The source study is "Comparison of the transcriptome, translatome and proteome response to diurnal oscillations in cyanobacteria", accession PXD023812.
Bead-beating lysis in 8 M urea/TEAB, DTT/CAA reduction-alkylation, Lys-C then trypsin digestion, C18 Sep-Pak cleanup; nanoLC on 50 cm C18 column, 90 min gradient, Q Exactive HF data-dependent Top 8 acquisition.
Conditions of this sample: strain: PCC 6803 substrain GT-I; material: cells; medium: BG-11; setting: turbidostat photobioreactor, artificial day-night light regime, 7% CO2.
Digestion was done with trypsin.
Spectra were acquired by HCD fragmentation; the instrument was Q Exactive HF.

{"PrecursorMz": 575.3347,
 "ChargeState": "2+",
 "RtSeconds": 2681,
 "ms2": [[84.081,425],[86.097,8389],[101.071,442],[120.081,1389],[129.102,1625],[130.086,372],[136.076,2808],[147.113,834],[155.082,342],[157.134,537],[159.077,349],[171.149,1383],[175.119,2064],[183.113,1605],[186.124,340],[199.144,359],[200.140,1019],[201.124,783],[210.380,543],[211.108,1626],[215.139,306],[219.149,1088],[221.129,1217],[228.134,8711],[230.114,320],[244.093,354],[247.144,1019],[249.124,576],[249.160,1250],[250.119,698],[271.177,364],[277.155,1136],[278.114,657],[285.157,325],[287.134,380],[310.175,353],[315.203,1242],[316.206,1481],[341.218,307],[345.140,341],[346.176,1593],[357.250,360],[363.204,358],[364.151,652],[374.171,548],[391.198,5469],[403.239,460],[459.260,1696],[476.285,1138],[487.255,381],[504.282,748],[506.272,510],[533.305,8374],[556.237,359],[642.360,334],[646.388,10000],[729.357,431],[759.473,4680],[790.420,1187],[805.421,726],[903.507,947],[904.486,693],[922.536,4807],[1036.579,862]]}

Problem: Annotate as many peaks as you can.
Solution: y1 +R 175.119; y4 +STL 476.285; y5 +G 533.305; y6 +I 646.388; y7 +L 759.473; y8 +Y 922.536; y9 +N 1036.579; b2 +LN 228.134; b3 +Y 391.198; b4 +L 504.282; y2-NH3 271.177; y4-NH3 459.260; b2-NH3 211.108; b3-NH3 374.171; b4-NH3 487.255; a2 200.140; a3 363.204; internal-TL 215.139; internal-YL-CO 249.160; internal-NY-CO 250.119; internal-YL 277.155; internal-NY 278.114; immonium L/I 86.097; immonium Y 136.076

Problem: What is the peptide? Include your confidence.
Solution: LNYLIGSTLR
Certainty: 99%

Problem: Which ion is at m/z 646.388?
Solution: m/z 646.388 is identified as y6, representing the last 6 residues (IGSTLR), charge 1+.

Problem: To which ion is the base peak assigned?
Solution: The annotation at m/z 646.388 is y6, which stands for the last 6 residues (IGSTLR), charge 1+.